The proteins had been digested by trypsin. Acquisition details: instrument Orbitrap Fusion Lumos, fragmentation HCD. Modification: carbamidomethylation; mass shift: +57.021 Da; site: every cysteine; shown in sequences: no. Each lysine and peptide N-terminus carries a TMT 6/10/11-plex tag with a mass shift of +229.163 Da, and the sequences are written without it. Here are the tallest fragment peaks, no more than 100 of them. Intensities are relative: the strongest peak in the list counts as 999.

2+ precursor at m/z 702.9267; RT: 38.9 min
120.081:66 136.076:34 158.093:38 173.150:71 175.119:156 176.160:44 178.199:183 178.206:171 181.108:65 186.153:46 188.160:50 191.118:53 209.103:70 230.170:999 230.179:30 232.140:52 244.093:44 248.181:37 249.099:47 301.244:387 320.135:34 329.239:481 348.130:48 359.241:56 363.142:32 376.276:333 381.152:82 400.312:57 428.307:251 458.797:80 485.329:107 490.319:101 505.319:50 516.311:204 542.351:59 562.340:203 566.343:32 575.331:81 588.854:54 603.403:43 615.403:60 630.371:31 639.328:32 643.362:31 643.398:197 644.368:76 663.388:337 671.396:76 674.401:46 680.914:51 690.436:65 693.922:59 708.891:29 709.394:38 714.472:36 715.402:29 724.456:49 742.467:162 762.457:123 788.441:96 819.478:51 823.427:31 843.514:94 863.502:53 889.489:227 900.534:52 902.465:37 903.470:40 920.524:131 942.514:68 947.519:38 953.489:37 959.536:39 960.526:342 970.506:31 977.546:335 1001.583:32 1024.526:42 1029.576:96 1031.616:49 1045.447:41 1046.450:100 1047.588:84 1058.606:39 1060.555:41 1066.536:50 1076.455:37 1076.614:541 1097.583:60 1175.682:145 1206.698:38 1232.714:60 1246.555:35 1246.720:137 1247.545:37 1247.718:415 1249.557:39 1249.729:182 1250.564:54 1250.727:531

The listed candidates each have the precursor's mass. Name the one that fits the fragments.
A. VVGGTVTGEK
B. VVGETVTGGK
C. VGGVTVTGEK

It is A, VVGGTVTGEK. Match counts for b and y ions: 18 for A, 10 for B and 14 for C.

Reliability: 0.99
Annotation: y1 376.276; y2 505.319; y3 562.340; y4 663.388; y5 762.457; y6 863.502; y7 920.524; y8 977.546; y9 1076.614; b1 329.239; b2 428.307; b3 485.329; b4 542.351; b5 643.398; b6 742.467; b7 843.514; b8 900.534; b9 1029.576; y8-H2O 959.536; y8-NH3 960.526; y9-H2O 1058.606; b6-H2O 724.456; a1 301.244; a2 400.312; a5 615.403; a6 714.472; a9 1001.583; parent-H2O^2 693.922; tag ion 230.170